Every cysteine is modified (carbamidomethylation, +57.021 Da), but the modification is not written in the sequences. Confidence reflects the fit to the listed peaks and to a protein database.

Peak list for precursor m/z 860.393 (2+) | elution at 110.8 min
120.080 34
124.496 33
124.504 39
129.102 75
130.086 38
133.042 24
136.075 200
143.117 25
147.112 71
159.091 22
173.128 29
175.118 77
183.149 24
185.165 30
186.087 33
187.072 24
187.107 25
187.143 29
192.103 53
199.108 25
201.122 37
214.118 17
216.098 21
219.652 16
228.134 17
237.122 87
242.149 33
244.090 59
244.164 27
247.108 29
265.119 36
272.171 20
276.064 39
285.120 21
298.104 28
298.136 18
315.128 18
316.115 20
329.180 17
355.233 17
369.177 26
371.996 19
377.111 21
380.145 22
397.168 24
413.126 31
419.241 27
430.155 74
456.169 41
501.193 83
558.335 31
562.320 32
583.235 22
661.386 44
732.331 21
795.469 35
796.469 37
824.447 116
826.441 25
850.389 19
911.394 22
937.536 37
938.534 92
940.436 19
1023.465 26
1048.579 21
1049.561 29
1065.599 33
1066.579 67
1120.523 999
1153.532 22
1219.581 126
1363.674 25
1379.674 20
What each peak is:
120.080  imm(F)
133.042  imm(C(cam))
175.118  y1
186.087  b2
187.072  DA internal
216.098  NE-CO internal
244.090  NE internal
272.171  y2
298.104  b3-NH3
315.128  b3
316.115  EDA internal
413.126  b4-NH3
419.241  y3
430.155  b4
501.193  b5
583.235  b6-NH3
1023.465  y8
1120.523  y9
1219.581  y10
Candidate sequences:
- ANEDAVPLCMAEFPR (99%)
Modified residues: only the fixed ones | Calculated mass: 1718.7756 Da | Matched intensity: 46% | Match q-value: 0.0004 | Source protein: Alpha-ketoglutarate-dependent dioxygenase FTO (Fto, Q8BGW1) | Residues: 163-177 | Taxon: Mus musculus | Stretches of unproven order: A1-N2, L8-E12
Likely co-fragmented peptide: YTDCLQLYVNSTLK, 2+, precursor 859.43. Ions: y1 147.112, b2 265.119, b3 380.145, y5 562.320, y6 661.386, y7 824.447, y8 937.536

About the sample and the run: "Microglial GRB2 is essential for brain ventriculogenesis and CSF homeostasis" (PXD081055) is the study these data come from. The material is from Mus musculus. Sample conditions: material: whole brain; genotype: microglia-specific Grb2 knockout (Cx3cr1-Cre Grb2 fl/fl); health: hydrocephalus. enzyme=trypsin. Spectra were acquired by HCD fragmentation; the instrument was Q Exactive Plus.